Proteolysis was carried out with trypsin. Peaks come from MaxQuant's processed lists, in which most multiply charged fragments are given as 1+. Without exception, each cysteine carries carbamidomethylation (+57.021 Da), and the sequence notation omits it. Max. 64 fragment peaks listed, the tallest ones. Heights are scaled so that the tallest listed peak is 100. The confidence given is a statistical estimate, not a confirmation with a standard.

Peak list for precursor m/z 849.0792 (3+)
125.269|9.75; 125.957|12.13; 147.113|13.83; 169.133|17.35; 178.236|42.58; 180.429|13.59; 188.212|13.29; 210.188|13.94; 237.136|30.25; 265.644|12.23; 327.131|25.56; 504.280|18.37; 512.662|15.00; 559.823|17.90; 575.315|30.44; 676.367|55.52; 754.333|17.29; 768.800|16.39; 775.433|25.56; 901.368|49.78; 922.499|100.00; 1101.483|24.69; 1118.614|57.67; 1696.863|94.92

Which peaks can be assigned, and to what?
* 147.113 = y1 +K
* 504.280 = y4 +TQQ
* 575.315 = y5 +A
* 676.367 = y6 +T
* 775.433 = y7 +V
* 922.499 = y8 +F
* 1118.614 = y10 +PV
* 559.823 = y10++
* 237.136 = b2 +VH
* 754.333 = b7
* 901.368 = b8 +M(ox)
* 1101.483 = b10 +LS
* 327.131 = internal-PDN

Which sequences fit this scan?
VHVSTN(deam)DM(ox)LSPDNPVFVTATQQK (0.90)

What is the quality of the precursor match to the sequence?
Expected m/z 849.0795; deviation -0.3 ppm.

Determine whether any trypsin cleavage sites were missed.
No site was missed.

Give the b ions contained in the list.
b2, b7, b8 and b10.